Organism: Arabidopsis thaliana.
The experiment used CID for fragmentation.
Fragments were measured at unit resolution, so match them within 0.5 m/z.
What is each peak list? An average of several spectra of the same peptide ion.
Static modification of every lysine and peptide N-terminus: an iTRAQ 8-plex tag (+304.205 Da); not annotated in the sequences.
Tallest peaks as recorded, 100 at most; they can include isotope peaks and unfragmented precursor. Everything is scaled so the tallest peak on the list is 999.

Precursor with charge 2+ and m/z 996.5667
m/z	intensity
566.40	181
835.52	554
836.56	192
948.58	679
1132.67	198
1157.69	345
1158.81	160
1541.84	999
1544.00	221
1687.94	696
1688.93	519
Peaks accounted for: y2 566.40, b5 835.52, b5 iso1 836.56, b6 948.58, b8-H2O 1132.67, y7 1157.69, y7 iso1 1158.81, b11 1541.84, y10 1544.00
Shortlist: {"GSSWLLTTYLDK": "90%"}
Elemental formula: C78[13C]14H146N20[15N]2O26 | Monoisotopic mass: 1991.1189 Da | Bond coverage: 5 of 11 | Protein match: Probable plastid-lipid-associated protein 3, chloroplastic (PAP3, O82291) | Protein positions: 341-352